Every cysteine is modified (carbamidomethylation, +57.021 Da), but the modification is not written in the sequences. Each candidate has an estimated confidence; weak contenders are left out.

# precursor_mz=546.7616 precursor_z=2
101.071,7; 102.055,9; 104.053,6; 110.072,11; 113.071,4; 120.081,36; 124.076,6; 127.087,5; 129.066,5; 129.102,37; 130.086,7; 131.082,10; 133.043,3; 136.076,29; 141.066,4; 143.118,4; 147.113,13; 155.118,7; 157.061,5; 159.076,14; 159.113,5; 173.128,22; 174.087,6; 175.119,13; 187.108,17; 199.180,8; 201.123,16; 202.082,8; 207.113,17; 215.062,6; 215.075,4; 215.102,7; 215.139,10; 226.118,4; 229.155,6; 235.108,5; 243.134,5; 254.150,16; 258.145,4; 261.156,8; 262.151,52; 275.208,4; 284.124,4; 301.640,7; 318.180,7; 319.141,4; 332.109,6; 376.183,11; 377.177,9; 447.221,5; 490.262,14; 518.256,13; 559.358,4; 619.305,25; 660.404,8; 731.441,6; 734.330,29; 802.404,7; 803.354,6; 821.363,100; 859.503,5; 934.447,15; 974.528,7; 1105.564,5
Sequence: ASISN(deam)EIDSR, probability 99%
Modifications: deamidation on N5
Calculated mass: 1091.5095 Da
Error: -0.8 ppm
Explained intensity: 50%
Observed mass: 1091.509 Da
Explained peaks:
* 102.055 = immonium E
* 131.082 = a2
* 141.066 = b2-H2O
* 159.076 = b2
* 173.128 = int(SI-CO)
* 175.119 = y1
* 201.123 = int(SI)
* 215.139 = int(EI-CO)
* 243.134 = int(EI)
* 254.150 = b3-H2O
* 262.151 = y2
* 301.640 = y5-NH3^2
* 332.109 = int(SN(deam)E)
* 377.177 = y3
* 490.262 = y4
* 619.305 = y5
* 734.330 = y6
* 803.354 = y7-H2O
* 821.363 = y7
* 934.447 = y8

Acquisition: The sample derives from Xenopus laevis. The study characterises the protein composition of calvaria (frontoparietal) bone from metamorphic Xenopus laevis tadpoles, to compare variation between sister proteins produced by gene duplication. Bone matrix proteins were extracted sequentially with guanidine (E1) and then EDTA (E2) and analysed by shotgun proteomics. Stage NF60 calvaria cleaned with collagenase/trypsin and dried, chondroitinase-treated, then extracted sequentially with 4 M guanidine (E1) and 0.5 M EDTA (E2). SP3 cleanup and trypsin digestion, reversed-phase nanoLC on UltiMate 3000 with Q Exactive HF-X, HCD. Sample details: material: calvaria bone (frontoparietal); time: stage NF60 (metamorphic tadpole). The proteins had been digested by trypsin. Peptides were fragmented with HCD and the spectra were recorded on Q Exactive HF-X.